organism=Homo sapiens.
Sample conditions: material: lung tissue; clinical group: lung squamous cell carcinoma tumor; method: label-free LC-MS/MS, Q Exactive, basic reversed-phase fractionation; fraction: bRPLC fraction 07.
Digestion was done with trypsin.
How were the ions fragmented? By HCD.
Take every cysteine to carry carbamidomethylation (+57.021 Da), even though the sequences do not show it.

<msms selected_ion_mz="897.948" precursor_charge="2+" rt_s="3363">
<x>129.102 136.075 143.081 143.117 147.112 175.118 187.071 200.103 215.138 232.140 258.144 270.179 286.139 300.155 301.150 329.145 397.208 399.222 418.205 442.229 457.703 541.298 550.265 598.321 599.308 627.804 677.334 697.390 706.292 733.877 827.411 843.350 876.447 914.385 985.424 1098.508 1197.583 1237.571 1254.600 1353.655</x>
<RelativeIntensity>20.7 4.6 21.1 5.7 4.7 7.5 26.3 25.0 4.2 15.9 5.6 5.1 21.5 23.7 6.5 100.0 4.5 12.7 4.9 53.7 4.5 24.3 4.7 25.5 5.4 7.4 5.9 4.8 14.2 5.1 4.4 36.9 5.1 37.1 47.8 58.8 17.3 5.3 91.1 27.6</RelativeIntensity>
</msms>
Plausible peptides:
1) [Carbamyl]-VGELVGVLAAHCQGEGR [high, 99%]
Formula: C74H123N25O25S
Theoretical neutral mass: 1793.8843 Da
Explained intensity: 89%
Observed mass: 1793.881 Da
Order not fixed by the main ion series: C12-Q13, G14-E15
Interpreted peaks: 175.118: y_1 +R, 232.140: y_2 +G, 418.205: y_4 +GE, 706.292: y_6 +CQ, 843.350: y_7 +H, 914.385: y_8 +A, 457.703: y_8^2+, 985.424: y_9 +A, 1098.508: y_10 +L, 1197.583: y_11 +V, 1254.600: y_12 +G, 627.804: y_12^2+, 1353.655: y_13 +V, 677.334: y_13^2+, 733.877: y_14^2+ +L, 143.081: b_1 +[Carbamyl]-V, 200.103: b_2 +G, 329.145: b_3 +E, 442.229: b_4 +L, 541.298: b_5 +V, 598.321: b_6 +G, 697.390: b_7 +V, 1237.571: y_12-NH3, 301.150: a_3, 187.071: internal GE, 270.179: internal LVG, 300.155: internal GEL, 399.222: internal GELV